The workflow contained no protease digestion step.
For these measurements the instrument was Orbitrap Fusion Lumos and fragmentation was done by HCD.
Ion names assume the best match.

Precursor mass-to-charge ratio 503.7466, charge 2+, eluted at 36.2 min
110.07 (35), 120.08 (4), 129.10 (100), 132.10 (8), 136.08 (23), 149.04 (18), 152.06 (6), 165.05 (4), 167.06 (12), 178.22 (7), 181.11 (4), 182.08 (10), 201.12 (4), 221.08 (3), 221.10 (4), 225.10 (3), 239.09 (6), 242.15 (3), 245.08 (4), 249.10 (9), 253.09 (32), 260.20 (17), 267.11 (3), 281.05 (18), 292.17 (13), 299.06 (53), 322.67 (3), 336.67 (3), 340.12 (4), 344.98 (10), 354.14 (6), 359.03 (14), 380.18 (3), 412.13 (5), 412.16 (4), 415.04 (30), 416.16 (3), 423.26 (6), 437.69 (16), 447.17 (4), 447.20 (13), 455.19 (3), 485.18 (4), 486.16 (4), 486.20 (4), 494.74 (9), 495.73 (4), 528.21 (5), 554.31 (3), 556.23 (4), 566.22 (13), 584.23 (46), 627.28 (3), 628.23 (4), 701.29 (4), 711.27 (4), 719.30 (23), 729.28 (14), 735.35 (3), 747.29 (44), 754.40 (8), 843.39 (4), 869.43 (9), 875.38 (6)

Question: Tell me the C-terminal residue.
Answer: Leucine or isoleucine, symbol L/I.

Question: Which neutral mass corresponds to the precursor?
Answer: 1005.479 Da, calculated as (m/z − 1.00728) × 2.

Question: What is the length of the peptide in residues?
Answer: 8 residues long.

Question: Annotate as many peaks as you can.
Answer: 110.07: H immonium; 132.10: y(1)+; 136.08: Y immonium; 225.10: a(2)+; 253.09: b(2)+; 260.20: y(2)+; 354.14: b(3)+; 423.26: y(3)+; 447.17: internal DTTE; 455.19: b(4)+; 494.74: p-H2O++; 556.23: a(5)+; 566.22: b(5)-H2O+; 584.23: b(5)+; 719.30: a(6)+; 729.28: b(6)-H2O+; 747.29: b(6)+; 754.40: y(6)+; 869.43: y(7)+

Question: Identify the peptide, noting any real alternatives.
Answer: HDTTEYKL [firm, 99%]

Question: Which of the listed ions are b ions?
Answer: b2, b3, b4, b5 and b6.

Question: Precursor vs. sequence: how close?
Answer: Referenced to the computed m/z of 503.7456, the error is +1.9 ppm.

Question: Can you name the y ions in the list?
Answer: y1, y2, y3, y6 and y7.